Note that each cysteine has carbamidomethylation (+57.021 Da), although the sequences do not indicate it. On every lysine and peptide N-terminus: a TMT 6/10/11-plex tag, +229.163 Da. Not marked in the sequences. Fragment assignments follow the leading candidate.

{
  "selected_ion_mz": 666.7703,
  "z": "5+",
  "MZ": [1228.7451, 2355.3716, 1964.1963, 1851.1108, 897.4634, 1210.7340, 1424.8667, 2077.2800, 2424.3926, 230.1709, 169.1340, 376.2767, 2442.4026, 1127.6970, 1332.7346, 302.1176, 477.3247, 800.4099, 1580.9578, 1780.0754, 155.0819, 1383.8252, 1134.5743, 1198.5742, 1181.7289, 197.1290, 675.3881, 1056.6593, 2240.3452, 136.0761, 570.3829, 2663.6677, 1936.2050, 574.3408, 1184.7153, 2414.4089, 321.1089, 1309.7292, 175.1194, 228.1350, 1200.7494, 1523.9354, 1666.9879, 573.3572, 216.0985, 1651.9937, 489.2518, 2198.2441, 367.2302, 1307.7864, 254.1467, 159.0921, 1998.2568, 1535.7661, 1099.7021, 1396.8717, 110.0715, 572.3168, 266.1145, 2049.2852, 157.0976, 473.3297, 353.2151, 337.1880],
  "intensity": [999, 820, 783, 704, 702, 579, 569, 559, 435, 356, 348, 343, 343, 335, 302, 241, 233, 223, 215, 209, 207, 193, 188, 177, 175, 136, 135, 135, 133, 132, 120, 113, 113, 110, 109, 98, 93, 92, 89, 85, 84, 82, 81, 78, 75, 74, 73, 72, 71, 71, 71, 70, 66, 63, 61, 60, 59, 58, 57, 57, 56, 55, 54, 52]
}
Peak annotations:
175.12 → y1
228.14 → int. VGA
230.17 → cleaved tag
302.12 → int. PGM[Oxidation]
572.32 → y5
800.41 → y7
897.46 → y8
1056.66 → b7
1099.70 → a8
1127.70 → b8
1134.57 → y11-CH4SO
1198.57 → y11
1200.75 → a9
1210.73 → b9-H2O
1228.75 → b9
1307.79 → b10-H2O
1396.87 → a11
1424.87 → b11
1523.94 → b12
1580.96 → b13
1651.99 → b14
Best hit: KAVQGGGATPVVGAVQGPVPGM[Oxidation]PPMTQAPR (fairly high, 90%)
Chemical formula: C140[13C]8H247N39[15N]2O41S2
Monoisotopic mass: 3328.8154 Da
Backbone bonds with an ion: 12 of 29
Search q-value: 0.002
Organism: Homo sapiens
Precursor neutral mass: 3328.815 Da

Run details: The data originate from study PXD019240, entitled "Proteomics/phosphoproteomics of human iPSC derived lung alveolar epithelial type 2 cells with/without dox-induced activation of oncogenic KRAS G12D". The sample analysed here came from Homo sapiens. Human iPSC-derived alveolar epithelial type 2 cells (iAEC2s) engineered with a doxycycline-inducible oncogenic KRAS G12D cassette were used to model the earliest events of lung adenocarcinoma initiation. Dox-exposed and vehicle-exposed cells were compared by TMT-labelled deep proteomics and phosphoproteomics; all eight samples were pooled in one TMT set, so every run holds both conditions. Experimental condition: strain: iPSC line with NKX2-1 GFP and SFTPC tdTomato reporters; material: iPSC-derived alveolar epithelial type 2 cells; genotype: doxycycline-inducible KRAS G12D in AAVS1; extract: whole proteome; tmt mix: doxycycline vs vehicle. Proteolysis was carried out with trypsin. Mass spectrometer: Q Exactive HF-X. Charge deconvolution was applied to those fragments whose charge was readable.